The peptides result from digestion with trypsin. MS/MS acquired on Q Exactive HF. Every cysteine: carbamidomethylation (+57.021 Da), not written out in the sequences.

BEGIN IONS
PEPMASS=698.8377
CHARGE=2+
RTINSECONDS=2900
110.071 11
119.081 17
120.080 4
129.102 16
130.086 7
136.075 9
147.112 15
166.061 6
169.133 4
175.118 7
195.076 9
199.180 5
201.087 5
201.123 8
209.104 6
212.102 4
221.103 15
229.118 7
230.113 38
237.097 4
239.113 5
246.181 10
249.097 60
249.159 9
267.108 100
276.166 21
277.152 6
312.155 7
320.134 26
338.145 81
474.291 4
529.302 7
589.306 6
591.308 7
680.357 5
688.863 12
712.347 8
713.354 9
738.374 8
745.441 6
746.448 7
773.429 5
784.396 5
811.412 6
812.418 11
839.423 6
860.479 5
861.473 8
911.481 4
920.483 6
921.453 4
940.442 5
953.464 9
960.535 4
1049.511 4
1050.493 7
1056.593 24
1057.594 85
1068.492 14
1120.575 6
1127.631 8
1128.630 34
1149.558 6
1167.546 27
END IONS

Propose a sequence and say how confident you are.
TQVDNTFSIDTR
Estimated probability: 0.99

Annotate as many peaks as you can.
120.080 (Imm-F), 175.118 (y1), 212.102 (b2-H2O), 230.113 (b2), 276.166 (y2), 312.155 (b3-NH3), 591.308 (y5), 738.374 (y6), 839.423 (y7), 953.464 (y8), 1068.492 (y9), 1149.558 (y10-H2O)